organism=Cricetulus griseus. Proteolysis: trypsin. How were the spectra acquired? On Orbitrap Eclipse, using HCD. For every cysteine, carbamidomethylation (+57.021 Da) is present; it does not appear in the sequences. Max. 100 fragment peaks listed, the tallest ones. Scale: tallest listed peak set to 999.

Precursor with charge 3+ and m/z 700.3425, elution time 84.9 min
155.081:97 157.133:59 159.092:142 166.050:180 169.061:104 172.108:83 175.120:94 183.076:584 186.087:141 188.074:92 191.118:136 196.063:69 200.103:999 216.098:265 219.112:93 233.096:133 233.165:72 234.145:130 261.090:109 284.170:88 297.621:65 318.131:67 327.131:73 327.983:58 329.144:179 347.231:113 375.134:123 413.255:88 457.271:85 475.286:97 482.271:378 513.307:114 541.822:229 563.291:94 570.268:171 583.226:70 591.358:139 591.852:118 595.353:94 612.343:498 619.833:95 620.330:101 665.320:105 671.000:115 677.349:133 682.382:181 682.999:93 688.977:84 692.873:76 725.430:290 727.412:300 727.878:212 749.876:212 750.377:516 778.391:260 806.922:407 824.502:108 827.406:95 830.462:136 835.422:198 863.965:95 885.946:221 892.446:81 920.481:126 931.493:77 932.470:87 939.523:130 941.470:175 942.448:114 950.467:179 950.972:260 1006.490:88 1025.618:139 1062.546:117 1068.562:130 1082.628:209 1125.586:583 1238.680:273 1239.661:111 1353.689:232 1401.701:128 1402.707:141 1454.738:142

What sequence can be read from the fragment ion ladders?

The precursor ion at m/z 700.3425 carries charge 3+, so its neutral mass is 2098.006 Da.

y-ion ladder, read starting at the C-terminus, from H2O plus a proton (19.018):
y2 234.145: +215.127 = maybe K + S; order not shown
y3 347.231: +113.086 = L/I
y4 475.286: +128.055 = Q
y5 612.343: +137.057 = H
y6 725.430: +113.087 = L/I
y7 824.502: +99.072 = V
y8 939.523: +115.021 = D
y9 1068.562: +129.039 = E
y10 1125.586: +57.024 = G
y11 1238.680: +113.094 = L/I
y12 1353.689: +115.009 = D
y13 1454.738: +101.049 = T
From the end of the y ladder to the whole peptide (MH+): 644.27 = an unread stretch

b ladder as read from the N-terminus, with a proton (1.007) as the base:
b2 200.103: +199.096 = maybe A + Q; order not shown
b3 329.144: +129.041 = E

Given the precursor mass, the b ion at 329.144 and the y ion at 1454.738 break bonds that are 316.14 apart: maybe C(+57.02) + R; order not shown

Combined: [gap 199.096]E[gap 316.14]TDLGEDVLHQL[gap 215.127]. These steps give only the mass of each gap. Mass does not tell L from I, so L stands for either.

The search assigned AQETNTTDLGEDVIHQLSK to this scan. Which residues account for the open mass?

Gap 199.096 -> AQ (199.096)
Gap 316.14 -> TNT (316.138)
Gap 215.127 -> SK (215.127)
Peptide mass: 2098.018 Da (calculated).

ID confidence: 0.99
Peak labels: 172.108 = a2; 183.076 = b2-NH3; 200.103 = b2; 216.098 = internal TN; 234.145 = y2; 318.131 = internal TTD; 329.144 = b3; 347.231 = y3; 457.271 = y4-H2O; 475.286 = y4; 563.291 = y10++; 612.343 = y5; 619.833 = y11++; 620.330 = y11++ 13C; 677.349 = y12++; 725.430 = y6; 727.878 = y13++; 778.391 = y14++; 824.502 = y7; 835.422 = y15++; 885.946 = y16++; 939.523 = y8; 941.470 = y17-H2O++; 950.467 = y17++; 950.972 = y17++ 13C; 1068.562 = y9; 1125.586 = y10; 1238.680 = y11; 1353.689 = y12; 1454.738 = y13